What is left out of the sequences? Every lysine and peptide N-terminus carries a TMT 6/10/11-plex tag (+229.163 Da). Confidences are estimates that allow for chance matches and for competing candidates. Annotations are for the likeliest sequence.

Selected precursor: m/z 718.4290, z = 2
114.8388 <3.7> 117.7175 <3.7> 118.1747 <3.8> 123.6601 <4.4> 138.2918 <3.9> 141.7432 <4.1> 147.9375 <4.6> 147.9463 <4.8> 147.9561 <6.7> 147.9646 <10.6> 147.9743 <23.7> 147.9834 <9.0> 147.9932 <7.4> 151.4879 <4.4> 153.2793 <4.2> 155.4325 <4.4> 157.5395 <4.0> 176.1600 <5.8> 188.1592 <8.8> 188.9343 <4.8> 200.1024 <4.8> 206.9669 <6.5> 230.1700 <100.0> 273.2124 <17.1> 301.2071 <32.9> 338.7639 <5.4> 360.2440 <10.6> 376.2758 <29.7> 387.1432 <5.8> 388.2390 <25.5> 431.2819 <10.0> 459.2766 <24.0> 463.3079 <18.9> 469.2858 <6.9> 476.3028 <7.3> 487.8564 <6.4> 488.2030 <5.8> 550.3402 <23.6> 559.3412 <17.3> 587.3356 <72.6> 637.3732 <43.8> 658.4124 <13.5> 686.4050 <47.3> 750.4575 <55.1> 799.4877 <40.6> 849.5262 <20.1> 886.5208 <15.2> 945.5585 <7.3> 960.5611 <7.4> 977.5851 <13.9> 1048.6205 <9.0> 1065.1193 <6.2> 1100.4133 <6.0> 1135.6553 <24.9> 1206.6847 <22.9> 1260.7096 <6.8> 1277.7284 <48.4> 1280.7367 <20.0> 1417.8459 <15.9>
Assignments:
376.2758: y1
463.3079: y2
550.3402: y3
637.3732: y4
750.4575: y5
849.5262: y6
977.5851: y7
1048.6205: y8
1135.6553: y9
301.2071: b1
388.2390: b2
459.2766: b3
587.3356: b4
686.4050: b5
799.4877: b6
886.5208: b7
960.5611: y7-NH3
273.2124: a1
360.2440: a2
431.2819: a3
559.3412: a4
658.4124: a5
200.1024: AQ internal
230.1700: intact tag
Putative IDs:
  ASAQVLSSSK (0.99)
Elemental formula: C56[13C]8H112N14[15N]2O20
Monoisotopic mass: 1434.8448 Da
Precursor mass error: -0.9 ppm
Intensity explained: 69%
Cleavages seen: 9 of 9
Residues whose order the peaks leave open: none

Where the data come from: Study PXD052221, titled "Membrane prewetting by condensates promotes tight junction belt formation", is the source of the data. The sample analysed here came from Canis lupus familiaris. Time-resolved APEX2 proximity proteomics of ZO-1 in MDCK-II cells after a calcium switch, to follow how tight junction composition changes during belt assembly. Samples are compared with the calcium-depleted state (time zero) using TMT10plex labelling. The sample was digested using trypsin. The peptides were measured on Orbitrap Fusion Lumos.